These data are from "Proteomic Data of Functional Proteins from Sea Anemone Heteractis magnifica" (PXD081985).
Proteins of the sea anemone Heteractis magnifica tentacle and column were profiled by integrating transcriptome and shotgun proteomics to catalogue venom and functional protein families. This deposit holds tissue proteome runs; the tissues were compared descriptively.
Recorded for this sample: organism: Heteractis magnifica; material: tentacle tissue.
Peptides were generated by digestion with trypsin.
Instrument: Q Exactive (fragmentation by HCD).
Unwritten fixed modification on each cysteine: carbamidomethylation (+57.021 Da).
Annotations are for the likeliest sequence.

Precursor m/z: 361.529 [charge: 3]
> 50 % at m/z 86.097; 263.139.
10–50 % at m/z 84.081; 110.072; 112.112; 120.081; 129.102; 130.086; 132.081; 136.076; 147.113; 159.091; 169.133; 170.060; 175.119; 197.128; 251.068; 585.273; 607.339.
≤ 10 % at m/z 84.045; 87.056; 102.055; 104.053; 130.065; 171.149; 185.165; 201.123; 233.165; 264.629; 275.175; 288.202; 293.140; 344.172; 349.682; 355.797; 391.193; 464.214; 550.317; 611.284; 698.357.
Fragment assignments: y1 = 147.113, b5 = 585.273, b5^2 = 293.140, b6 = 698.357, b6^2 = 349.682, y1-18 = 129.102, y1-17 = 130.086, imm(E-18) = 84.045, imm(K-17) = 84.081, imm(L/I) = 86.097, imm(N) = 87.056, imm(E) = 102.055, imm(H) = 110.072
Match: RENANLHTK
Reliability: 0.40
Could also be: other (prob. 0.60)
Observed mass: 1081.565 Da